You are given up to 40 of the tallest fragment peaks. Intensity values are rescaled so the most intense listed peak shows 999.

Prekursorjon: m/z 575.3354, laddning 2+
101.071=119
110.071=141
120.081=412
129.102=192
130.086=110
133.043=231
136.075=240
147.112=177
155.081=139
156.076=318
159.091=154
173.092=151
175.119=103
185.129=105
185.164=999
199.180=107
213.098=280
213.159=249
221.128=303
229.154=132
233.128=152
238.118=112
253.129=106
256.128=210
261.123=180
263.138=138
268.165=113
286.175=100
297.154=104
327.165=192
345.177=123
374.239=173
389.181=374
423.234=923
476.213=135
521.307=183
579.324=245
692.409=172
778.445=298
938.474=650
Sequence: ATTALLGVPLGH [almost certain]
Modifications: none
Calculated mass: 1148.6554 Da
Matched intensity: 33%
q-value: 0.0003
Neutral mass: 1148.656 Da
Termini: one end was not made by the enzyme
Labelled peaks: {"110.071": "imm H", "155.081": "b(2)-H2O", "156.076": "y(1)", "173.092": "b(2)", "213.098": "y(2)", "256.128": "b(3)-H2O", "268.165": "int(PLG)", "286.175": "int(TAL)", "327.165": "b(4)-H2O", "345.177": "b(4)", "423.234": "y(4)", "579.324": "y(6)", "692.409": "y(7)"}

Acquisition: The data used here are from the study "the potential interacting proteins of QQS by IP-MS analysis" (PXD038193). Organism of origin: Arabidopsis thaliana. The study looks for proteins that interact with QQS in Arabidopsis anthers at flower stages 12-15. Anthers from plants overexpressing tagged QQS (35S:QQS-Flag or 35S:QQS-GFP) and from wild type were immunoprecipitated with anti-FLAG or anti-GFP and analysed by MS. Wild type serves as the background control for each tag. Conditions of this sample: material: anthers; time: flower stage 12-15; genotype: wild type; extract: anti-FLAG immunoprecipitation. The peptides result from digestion with trypsin. Fragmentation: HCD; instrument: LTQ.